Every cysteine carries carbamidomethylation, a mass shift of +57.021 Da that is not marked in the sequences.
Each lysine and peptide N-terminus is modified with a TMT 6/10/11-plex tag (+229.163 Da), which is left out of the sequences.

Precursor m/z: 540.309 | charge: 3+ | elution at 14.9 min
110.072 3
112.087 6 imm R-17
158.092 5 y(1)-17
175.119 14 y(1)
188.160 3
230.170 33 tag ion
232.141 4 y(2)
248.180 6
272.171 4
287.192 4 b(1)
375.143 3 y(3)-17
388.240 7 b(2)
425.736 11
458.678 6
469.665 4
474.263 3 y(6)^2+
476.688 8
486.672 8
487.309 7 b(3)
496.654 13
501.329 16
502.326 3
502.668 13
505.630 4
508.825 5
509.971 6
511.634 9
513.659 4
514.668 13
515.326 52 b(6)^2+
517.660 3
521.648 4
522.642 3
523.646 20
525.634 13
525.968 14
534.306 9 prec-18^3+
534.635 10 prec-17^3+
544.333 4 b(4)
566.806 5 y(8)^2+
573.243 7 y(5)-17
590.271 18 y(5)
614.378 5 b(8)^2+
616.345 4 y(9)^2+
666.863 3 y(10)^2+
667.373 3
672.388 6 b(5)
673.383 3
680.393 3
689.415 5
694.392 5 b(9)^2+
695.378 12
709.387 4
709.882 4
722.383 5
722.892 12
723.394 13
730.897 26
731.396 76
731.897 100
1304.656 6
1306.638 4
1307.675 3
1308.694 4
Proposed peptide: GTVGQKPTCGR (99%)
Calculated mass: 1617.9027 Da | Share of listed intensity explained: 31% | Backbone bonds with an ion: 9 of 10 | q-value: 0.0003 | Protein: Protein phosphatase 1 regulatory subunit 1B (Ppp1r1b, Q60829) | Taxon: Mus musculus | Measured neutral mass: 1617.905 Da

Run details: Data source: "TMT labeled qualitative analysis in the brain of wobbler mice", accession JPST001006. Sample species: Mus musculus. The study compares brain proteomes of wobbler mice, a model of amyotrophic lateral sclerosis (ALS), with wild-type littermates. Samples were TMT-labelled, pooled and fractionated at high pH; each run is one fraction of the pooled mixture. Brain proteins digested, TMT-labelled, pooled, high-pH reversed-phase fractionated; LC-MS/MS on Q Exactive. Sample conditions: material: brain; tmt mix: wobbler and wild type; fraction: 12. The proteins were cleaved with trypsin. Note that the instrument was Q Exactive.